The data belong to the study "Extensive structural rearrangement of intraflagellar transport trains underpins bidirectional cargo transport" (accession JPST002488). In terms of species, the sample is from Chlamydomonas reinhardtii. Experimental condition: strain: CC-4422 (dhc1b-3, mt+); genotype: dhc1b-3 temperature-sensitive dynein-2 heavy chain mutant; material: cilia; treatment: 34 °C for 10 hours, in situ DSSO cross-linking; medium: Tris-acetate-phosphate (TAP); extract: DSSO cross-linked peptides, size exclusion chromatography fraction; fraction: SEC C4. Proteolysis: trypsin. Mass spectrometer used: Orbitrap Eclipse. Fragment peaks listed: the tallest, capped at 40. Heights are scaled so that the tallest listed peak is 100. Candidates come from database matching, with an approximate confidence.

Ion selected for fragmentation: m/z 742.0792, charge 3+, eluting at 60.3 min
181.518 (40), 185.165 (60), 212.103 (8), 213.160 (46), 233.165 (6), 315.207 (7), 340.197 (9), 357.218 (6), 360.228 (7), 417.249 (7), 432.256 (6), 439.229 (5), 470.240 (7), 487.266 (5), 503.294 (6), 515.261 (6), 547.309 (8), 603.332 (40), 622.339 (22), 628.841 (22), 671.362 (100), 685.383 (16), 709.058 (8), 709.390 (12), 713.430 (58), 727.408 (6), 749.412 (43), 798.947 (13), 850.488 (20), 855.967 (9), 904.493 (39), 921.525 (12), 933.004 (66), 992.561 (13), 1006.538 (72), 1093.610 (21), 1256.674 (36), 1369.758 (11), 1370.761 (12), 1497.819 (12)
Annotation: 432.256 (y4), 503.294 (y5 +A), 713.430 (y7 +PL), 357.218 (y7^2+), 850.488 (y8 +H), 921.525 (y9 +A), 992.561 (y10 +A), 1093.610 (y11 +T), 547.309 (y11^2+), 1256.674 (y12 +Y), 628.841 (y12^2+), 1369.758 (y13 +I), 685.383 (y13^2+), 1497.819 (y14 +Q), 749.412 (y14^2+), 798.947 (y15^2+ +V), 855.967 (y16^2+ +N), 904.493 (y17^2+ +P), 933.004 (y18^2+ +G), 622.339 (y18^3+), 1006.538 (y19^2+ +F), 671.362 (y19^3+), 709.058 (y20^3+ +L), 213.160 (b2 +VL), 360.228 (b3 +F), 417.249 (b4 +G), 727.408 (b7 +PNV), 185.165 (a2), 212.103 (internal PN), 439.229 (internal PNVQ), 709.390 (y20^3+ M+1), 1370.761 (y13 M+1)
Sequences that fit:
* VLFGPNVQIYTAAHPLAGSLR (very high)
Theoretical neutral mass: 2223.2164 Da
Error: -0.3 ppm
Share of listed intensity explained: 87%
Bonds covered: 16 of 20
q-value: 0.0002
Precursor neutral mass: 2223.216 Da
Residues the ladder does not order: P15-L16, G18-R21